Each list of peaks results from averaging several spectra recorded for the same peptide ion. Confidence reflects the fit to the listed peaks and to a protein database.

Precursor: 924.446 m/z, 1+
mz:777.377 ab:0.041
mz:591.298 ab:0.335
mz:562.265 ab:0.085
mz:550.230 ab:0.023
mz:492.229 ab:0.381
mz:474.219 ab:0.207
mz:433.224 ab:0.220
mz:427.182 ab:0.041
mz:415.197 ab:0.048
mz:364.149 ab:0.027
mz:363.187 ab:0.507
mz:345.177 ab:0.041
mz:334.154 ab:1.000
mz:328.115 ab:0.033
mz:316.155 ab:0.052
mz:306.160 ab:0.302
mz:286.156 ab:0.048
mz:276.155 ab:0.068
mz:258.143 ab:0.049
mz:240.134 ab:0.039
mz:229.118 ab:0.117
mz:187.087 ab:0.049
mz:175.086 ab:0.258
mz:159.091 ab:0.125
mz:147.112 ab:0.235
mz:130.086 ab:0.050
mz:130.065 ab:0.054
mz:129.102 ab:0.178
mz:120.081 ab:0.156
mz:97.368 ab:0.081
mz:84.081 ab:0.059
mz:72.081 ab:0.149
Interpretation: FWVESEK [99%]
Mods: none; Elemental formula: C44H61N9O13; Bond coverage: 6 of 6; Stretches of unproven order: none
Fragment ions:
* 72.081 = imm(V)
* 84.081 = imm(K-NH3)
* 120.081 = imm(F)
* 129.102 = y1-H2O
* 147.112 = y1
* 159.091 = imm(W)
* 229.118 = internal-VE
* 258.143 = y2-H2O
* 276.155 = y2
* 286.156 = internal-WV
* 306.160 = a2
* 316.155 = internal-VES
* 334.154 = b2
* 345.177 = y3-H2O
* 363.187 = y3
* 415.197 = internal-WVE
* 433.224 = b3
* 474.219 = y4-H2O
* 492.229 = y4
* 562.265 = b4
* 591.298 = y5
* 777.377 = y6

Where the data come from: Organism: Escherichia coli. Fragmentation mode: HCD.